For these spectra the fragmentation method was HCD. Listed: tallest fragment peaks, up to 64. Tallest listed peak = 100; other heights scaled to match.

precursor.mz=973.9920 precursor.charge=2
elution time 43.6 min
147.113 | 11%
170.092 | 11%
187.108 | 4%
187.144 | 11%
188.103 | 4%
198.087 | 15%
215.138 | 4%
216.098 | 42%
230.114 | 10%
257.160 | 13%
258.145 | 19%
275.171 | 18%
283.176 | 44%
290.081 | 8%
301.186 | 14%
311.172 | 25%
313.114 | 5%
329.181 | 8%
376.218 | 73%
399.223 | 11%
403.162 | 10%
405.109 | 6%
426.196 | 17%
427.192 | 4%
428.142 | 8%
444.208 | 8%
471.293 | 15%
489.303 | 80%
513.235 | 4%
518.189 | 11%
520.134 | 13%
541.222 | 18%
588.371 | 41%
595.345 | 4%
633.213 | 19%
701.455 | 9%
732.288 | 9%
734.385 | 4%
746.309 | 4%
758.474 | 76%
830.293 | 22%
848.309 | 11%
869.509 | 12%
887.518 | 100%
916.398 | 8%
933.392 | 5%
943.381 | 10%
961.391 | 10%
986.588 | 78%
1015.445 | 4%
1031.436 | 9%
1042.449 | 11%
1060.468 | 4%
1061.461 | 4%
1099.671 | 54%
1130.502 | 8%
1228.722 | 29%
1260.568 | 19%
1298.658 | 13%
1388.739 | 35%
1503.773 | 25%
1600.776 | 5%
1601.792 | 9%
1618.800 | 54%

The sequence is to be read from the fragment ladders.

The neutral mass calculated from the precursor m/z 973.9920 and charge 2+ is 1945.969 Da.

From a start of water plus a proton (19.018), the y ions read from the C-terminal end:
y1 147.113: +128.095 = K
y2 275.171: +128.058 = Q
y3 376.218: +101.047 = T
y4 489.303: +113.085 = L/I
y5 588.371: +99.068 = V
y6 701.455: +113.084 = L/I
y7 758.474: +57.019 = G
y8 887.518: +129.044 = E
y9 986.588: +99.070 = V
y10 1099.671: +113.083 = L/I
y11 1228.722: +129.051 = E
y12 1388.739: +160.017 = C(+57.02)
y13 1503.773: +115.034 = D
y14 1618.800: +115.027 = D
Interval from the last y ion to the full peptide (MH+): 328.18 = a gap, left open

Take a proton (1.007) as the start and read the b series from the N-terminus:
b? 216.098: +215.091 = a gap that fits N + T, or Q + S (order open)
b? 329.181: +113.083 = L/I
b? 444.208: +115.027 = D
b? 848.309: +404.101 = a gap, left open
b? 961.391: +113.082 = L/I
b? 1060.468: +99.077 = V

That gives {215.091}LDDC[Carbamidomethyl]ELVEGLVLTQK; these steps do not settle the rest. L is written for L/I.

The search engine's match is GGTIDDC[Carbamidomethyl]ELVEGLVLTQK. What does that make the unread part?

215.091: GGT, 215.091 by calculation
Calculated mass 1945.967 Da; observed 1945.969 Da.

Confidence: confident, 99%
Matched peaks:
  147.11 y1
  187.14 internal-TI-CO
  188.10 a3
  198.09 b3-H2O
  215.14 internal-TI
  216.10 b3
  230.11 internal-TQ
  257.16 y2-H2O
  258.15 y2-NH3
  275.17 y2
  290.08 internal-C[Carbamidomethyl]E
  301.19 a4
  311.17 b4-H2O
  329.18 b4
  376.22 y3
  399.22 internal-LVEG
  403.16 internal-C[Carbamidomethyl]EL
  405.11 internal-DC[Carbamidomethyl]E
  426.20 b5-H2O
  444.21 b5
  471.29 y4-H2O
  489.30 y4
  518.19 internal-DC[Carbamidomethyl]EL
  520.13 internal-DDC[Carbamidomethyl]E
  541.22 b6-H2O
  588.37 y5
  701.46 y6
  758.47 y7
  830.29 b8-H2O
  848.31 b8
  869.51 y8-H2O
  887.52 y8
  933.39 a9
  943.38 b9-H2O
  961.39 b9
  986.59 y9
  1042.45 b10-H2O
  1060.47 b10
  1099.67 y10
  1228.72 y11
  1388.74 y12
  1503.77 y13
  1600.78 y14-H2O
  1601.79 y14-H2O isotope
  1618.80 y14